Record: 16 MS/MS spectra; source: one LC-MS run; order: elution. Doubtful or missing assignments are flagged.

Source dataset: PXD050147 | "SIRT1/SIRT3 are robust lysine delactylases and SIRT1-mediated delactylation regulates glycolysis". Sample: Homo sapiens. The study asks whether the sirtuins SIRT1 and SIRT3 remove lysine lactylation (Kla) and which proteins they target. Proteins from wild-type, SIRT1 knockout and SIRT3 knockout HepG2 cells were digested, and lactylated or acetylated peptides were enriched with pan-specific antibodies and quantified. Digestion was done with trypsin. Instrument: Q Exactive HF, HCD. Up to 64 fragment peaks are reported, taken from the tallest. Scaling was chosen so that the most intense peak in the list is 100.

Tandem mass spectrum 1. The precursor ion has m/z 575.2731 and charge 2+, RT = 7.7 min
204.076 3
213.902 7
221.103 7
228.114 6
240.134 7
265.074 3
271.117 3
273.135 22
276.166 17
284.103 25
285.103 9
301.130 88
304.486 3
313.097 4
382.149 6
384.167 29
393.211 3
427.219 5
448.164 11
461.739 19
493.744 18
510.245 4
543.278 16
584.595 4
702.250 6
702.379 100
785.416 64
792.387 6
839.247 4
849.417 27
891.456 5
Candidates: {"YHM[+15.9949]PK[+72.0211]ETR": 0.85}
Matched intensity: 77%; Protein: Pre-mRNA-splicing factor ATP-dependent RNA helicase DHX16 (DHX16, O60231); Position in protein: 298-305; Order taken from the database: P4-E6, T7-R8
Interpreted peaks: y5 at 702.379, b2 at 301.130, y6-CH4SO at 785.416, b3-CH4SO at 384.167, y6 at 849.417, a2 at 273.135, y7-CH4SO++ at 461.739, y7++ at 493.744, y2 at 276.166, b3 at 448.164, internal HM[+15.9949] at 285.103, internal PK[+72.0211]E at 427.219

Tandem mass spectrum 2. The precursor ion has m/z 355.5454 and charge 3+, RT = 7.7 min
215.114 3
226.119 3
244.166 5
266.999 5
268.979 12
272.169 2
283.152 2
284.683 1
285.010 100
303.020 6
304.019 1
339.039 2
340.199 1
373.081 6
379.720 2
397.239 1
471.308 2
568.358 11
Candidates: {"K[+72.0211]APQPAKPR": 0.40}
Interpreted peaks: y5 at 568.358, a2 at 244.166, y2 at 272.169, y4 at 471.308, y5++ at 284.683, b7++ at 397.239, y6-NH3++ at 340.199

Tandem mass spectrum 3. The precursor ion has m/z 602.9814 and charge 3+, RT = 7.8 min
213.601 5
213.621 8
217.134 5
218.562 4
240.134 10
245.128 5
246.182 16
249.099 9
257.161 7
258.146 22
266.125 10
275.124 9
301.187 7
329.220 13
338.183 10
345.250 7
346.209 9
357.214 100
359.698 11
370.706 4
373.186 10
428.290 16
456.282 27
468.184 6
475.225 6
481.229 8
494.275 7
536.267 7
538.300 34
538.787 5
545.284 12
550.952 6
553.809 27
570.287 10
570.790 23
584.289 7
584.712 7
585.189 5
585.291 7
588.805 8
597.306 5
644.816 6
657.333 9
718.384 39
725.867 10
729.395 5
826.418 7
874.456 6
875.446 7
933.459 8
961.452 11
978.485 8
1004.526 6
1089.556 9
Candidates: {"GVK[+72.0211]HHSGGEKPFQAQK": 0.40}
Interpreted peaks: b3 at 357.214, y6 at 718.384, y2-NH3 at 258.146, a3 at 329.220, b10++ at 545.284, b9 at 961.452, y6++ at 359.698, internal PFQ at 373.186, y13++ at 725.867, internal K[+72.0211]H at 338.183, y3 at 346.209, internal HH at 275.124, b10 at 1089.556, y12++ at 657.333, b9++ at 481.229, y11++ at 588.805, a9 at 933.459, y2-H2O at 257.161, y15++ at 875.446, b4 at 494.275, b11-NH3++ at 585.291, b10-H2O++ at 536.267, y14+++ at 550.952, internal PF-CO at 217.134, internal PF at 245.128, p-NH3+++ at 597.306

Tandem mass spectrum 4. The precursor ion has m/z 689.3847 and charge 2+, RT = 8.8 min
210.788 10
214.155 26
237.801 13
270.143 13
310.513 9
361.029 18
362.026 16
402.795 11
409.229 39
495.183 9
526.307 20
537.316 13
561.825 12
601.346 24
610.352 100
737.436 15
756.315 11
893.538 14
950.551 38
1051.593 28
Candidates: {"SAPATGGVK[+72.0211]KPHR": 0.60, "SAPATGGVKK[+72.0211]PHR": 0.15}
Interpreted peaks for the leading candidate: y11++ at 610.352, y3 at 409.229, y8 at 950.551, y9 at 1051.593, y11-H2O++ at 601.346, y9++ at 526.307, y5 at 737.436, y7 at 893.538, internal PAT at 270.143, y4 at 537.316, y10++ at 561.825

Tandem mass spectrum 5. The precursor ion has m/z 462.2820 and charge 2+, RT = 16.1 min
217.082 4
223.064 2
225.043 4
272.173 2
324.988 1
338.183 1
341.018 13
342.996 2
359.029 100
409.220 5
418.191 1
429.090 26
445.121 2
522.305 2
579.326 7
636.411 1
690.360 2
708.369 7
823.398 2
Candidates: {"SK[+72.0211]TFLKK": 0.25, "SKTFLKK[+72.0211]": 0.05}
Interpreted peaks for the leading candidate: y5 at 636.411

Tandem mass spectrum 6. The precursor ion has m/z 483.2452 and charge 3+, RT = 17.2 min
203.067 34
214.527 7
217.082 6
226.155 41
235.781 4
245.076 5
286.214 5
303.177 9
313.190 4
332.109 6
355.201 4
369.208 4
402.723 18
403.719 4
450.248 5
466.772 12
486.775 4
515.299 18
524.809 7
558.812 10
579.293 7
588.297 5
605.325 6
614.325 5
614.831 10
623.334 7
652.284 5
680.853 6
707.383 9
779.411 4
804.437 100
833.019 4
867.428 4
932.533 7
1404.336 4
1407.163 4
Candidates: {"SDESPKPGK[+72.0211]FQR": 0.85}
Matched intensity: 78%; Protein: Anillin (ANLN, Q9NQW6); Position in protein: 639-650; Order taken from the database: G8-K9, Q11-R12
Interpreted peaks: y6 at 804.437, internal PK at 226.155, b2 at 203.067, y8++ at 515.299, y6++ at 402.723, y7++ at 466.772, y9++ at 558.812, y5 at 707.383, y2 at 303.177, y7 at 932.533, y10++ at 623.334, y11++ at 680.853, internal ES at 217.082, b3 at 332.109, y3 at 450.248, internal DE at 245.076, y10-H2O++ at 614.325, internal SPK at 313.190, internal PGK[+72.0211] at 355.201

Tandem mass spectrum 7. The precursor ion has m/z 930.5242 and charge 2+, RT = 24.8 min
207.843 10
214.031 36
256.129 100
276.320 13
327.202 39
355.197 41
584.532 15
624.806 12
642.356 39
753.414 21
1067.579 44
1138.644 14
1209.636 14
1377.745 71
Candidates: {"SPAVKPAAAPK[+72.0211]QPVGGGQK": 0.40}
Interpreted peaks: b3 at 256.129, y14 at 1377.745, y10 at 1067.579, b4 at 355.197, a4 at 327.202, y7 at 642.356, y15++ at 753.414, y12 at 1209.636

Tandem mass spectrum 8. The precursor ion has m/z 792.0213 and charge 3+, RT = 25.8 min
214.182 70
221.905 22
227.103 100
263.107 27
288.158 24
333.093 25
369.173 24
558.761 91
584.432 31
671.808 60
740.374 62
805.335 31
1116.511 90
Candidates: {"K[+72.0211]SC[+57.0215]VEEPEPEPEAAEGDGDKK isolated at M+1": 0.40}
Interpreted peaks: internal EP at 227.103, y11++ at 558.761, y11 at 1116.511, y13++ at 671.808, b6 at 805.335, internal PEAA at 369.173, b2 at 288.158

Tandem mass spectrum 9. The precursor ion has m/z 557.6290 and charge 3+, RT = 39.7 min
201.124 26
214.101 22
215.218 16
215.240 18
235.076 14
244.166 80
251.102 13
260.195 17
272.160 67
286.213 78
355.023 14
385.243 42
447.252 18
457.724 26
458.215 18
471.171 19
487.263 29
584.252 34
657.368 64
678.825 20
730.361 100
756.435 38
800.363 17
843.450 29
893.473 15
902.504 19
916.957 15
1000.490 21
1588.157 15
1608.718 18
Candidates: {"K[+72.0211]LDYGQHVVAGTPGR isolated at M+1": 0.40}
Interpreted peaks: a2 at 286.213, y7 at 657.368, y8 at 756.435, y5 at 487.263, b7++ at 457.724, y9++ at 447.252

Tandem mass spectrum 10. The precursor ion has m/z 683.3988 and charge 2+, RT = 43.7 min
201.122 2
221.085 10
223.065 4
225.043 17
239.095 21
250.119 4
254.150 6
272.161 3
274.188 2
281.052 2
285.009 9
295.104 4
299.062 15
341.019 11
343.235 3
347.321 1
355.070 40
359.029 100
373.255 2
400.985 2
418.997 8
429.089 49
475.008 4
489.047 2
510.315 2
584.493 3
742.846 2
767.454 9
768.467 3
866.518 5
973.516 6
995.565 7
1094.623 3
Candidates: {"VTAVEVGK[+72.0211]HVVR": 0.25}
Interpreted peaks: y6 at 767.454, y8 at 995.565, b3-H2O at 254.150, y7 at 866.518, y9 at 1094.623, b3 at 272.161, y4 at 510.315, y3 at 373.255, y2 at 274.188, b2 at 201.122

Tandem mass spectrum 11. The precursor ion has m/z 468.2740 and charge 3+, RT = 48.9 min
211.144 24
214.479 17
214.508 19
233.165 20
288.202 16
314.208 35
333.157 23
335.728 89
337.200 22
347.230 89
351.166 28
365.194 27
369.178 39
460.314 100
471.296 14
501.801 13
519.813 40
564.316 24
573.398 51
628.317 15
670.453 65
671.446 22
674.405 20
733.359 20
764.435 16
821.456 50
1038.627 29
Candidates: {"GLGHPPSSPLLK[+72.0211]K": 0.75, "GLGHPPSSPLLKK[+72.0211]": 0.10}
Protein: Protein Wiz (WIZ, O95785); Position in protein: 976-988
Interpreted peaks for the leading candidate: y3 at 460.314, y5++ at 335.728, y2 at 347.230, y5 at 670.453, y4 at 573.398, y9++ at 519.813, internal PPSS at 369.178, internal LK[+72.0211] at 314.208, y9 at 1038.627, b4 at 365.194, internal PL at 211.144, a4 at 337.200, b8 at 733.359, b7-H2O at 628.317, y8++ at 471.296

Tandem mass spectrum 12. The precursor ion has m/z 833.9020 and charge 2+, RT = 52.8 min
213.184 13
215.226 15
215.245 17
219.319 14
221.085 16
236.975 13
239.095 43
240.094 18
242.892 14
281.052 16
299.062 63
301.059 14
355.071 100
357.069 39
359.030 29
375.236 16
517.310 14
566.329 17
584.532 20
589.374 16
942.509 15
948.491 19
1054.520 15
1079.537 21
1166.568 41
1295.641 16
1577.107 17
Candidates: {"GLNSESMTEETLK[+72.0211]R": 0.40}
Interpreted peaks: y9 at 1166.568, y8 at 1079.537, y7 at 948.491, y2 at 375.236, y4 at 589.374

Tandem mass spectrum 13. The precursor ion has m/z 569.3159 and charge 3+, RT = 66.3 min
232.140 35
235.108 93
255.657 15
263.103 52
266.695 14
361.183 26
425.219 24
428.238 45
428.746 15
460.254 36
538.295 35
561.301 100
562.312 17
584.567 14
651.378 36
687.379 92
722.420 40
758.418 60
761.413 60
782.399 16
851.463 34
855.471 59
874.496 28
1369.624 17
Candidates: {"HSK[+72.0211]LLAEPAGGLVGER": 0.90}
Matched intensity: 51%; Protein: Inositol-tetrakisphosphate 1-kinase (ITPK1, Q13572); Position in protein: 338-353; Order taken from the database: H1-K3, G10-L12, G14-R16
Interpreted peaks: y7 at 687.379, y8 at 758.418, y9 at 855.471, y9++ at 428.238, b6 at 722.420, b5 at 651.378, y4 at 460.254, b4 at 538.295, b7 at 851.463, y3 at 361.183, b3 at 425.219

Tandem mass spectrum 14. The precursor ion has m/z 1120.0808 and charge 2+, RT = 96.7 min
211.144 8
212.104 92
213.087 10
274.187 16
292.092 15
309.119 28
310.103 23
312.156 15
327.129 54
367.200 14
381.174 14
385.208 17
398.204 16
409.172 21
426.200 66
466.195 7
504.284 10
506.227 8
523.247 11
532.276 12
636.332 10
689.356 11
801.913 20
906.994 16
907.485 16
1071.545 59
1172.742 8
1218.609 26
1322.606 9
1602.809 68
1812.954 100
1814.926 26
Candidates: {"NPDVPLPSK[+72.0211]FPGEVGTAGEVR isolated at M+1": 0.40}
Interpreted peaks: y17 at 1812.954, b2 at 212.104, y15 at 1602.809, b4 at 426.200, y11 at 1071.545, b3 at 327.129, b3-H2O at 309.119, y12 at 1218.609, b3-NH3 at 310.103, b4-NH3 at 409.172, y15++ at 801.913, internal PSK[+72.0211] at 385.208, y17++ at 906.994, a4 at 398.204, y2 at 274.187, internal PDV at 312.156, internal PSK[+72.0211]F at 532.276, y7 at 689.356, b5 at 523.247, b6 at 636.332, internal PD at 213.087, b5-NH3 at 506.227, internal PL at 211.144

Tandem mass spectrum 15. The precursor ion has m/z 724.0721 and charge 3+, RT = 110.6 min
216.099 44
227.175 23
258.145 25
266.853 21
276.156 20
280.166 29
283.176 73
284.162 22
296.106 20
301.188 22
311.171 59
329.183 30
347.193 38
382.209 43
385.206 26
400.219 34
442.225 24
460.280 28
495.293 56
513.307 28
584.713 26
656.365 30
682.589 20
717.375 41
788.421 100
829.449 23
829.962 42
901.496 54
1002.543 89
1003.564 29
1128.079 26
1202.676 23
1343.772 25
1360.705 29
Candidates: {"GGTILAPTVSAK[+72.0211]TIAEQLAEK": 0.75}
Interpreted peaks: y7 at 788.421, y9 at 1002.543, b4-H2O at 311.171, b6-H2O at 495.293, y8 at 901.496, b3 at 216.099, y6 at 717.375, y3 at 347.193, internal PTVSAK[+72.0211] at 656.365, b4 at 329.183, b20-H2O++ at 1003.564, y12 at 1360.705, b6 at 513.307, y4 at 460.280, y2-H2O at 258.145, internal IL at 227.175, y10 at 1202.676, y15++ at 829.449, a4 at 301.188, y2 at 276.156

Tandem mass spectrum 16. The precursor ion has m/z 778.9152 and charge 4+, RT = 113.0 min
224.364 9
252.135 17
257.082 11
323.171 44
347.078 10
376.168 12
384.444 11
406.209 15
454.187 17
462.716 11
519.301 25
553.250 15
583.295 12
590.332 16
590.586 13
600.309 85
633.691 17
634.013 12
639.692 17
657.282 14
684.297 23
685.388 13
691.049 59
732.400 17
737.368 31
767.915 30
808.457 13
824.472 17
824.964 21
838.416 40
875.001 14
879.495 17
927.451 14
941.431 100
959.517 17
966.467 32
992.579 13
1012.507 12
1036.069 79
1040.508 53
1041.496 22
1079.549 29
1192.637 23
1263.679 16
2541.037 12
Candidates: {"GVHC[+57.0215]VMSLGVPGPATLAK[+72.0211]ALLQTHPEAQR isolated at M+2": 0.90}
Matched intensity: 70%; Protein: FLYWCH family member 2 (FLYWCH2, Q96CP2); Position in protein: 61-89; Order taken from the database: G1-C4, S7-G9, P11-G12, P13-A14, E26-R29
Interpreted peaks: b9 at 941.431, y5 at 600.309, y19++ at 1036.069, y19+++ at 691.049, b10 at 1040.508, internal PGPA at 323.171, y7 at 838.416, y8 at 966.467, y6 at 737.368, y13++ at 767.915, y9 at 1079.549, y10 at 1192.637, b6 at 684.297, y4++ at 252.135, y12++ at 732.400, b4 at 454.187, y17+++ at 639.692, y14++ at 824.472, y11 at 1263.679, b5 at 553.250, y15++ at 875.001, a10 at 1012.507